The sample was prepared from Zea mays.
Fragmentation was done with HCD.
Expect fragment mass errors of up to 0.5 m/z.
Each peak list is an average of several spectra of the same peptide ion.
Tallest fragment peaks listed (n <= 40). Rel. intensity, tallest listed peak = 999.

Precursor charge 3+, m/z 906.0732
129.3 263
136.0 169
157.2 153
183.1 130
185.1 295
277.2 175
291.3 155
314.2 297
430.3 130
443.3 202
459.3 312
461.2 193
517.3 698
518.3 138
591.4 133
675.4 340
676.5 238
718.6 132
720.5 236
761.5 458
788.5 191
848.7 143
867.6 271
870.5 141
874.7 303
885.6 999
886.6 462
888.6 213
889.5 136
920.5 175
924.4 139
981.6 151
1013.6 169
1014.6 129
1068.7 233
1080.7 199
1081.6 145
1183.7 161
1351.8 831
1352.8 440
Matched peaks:
y3+	291.3
y5+	517.3
y7+	675.4
y8+	788.5
y9+	885.6
y9++	443.3
y11+	1013.6
y20++	1080.7
b5+	720.5
b7+	920.5
y9-H2O+	867.6
y9+ isotope	886.6
y11+ isotope	1014.6
Best candidate: KWELYTVDNC(cam)SC(cam)M(ox)GAPLGTPEGSK
Est. probability: 90%
Modifications: carbamidomethylation on C10, carbamidomethylation on C12 and oxidation on M13; Monoisotopic mass: 2715.1979 Da; Cleavages seen: 9 of 23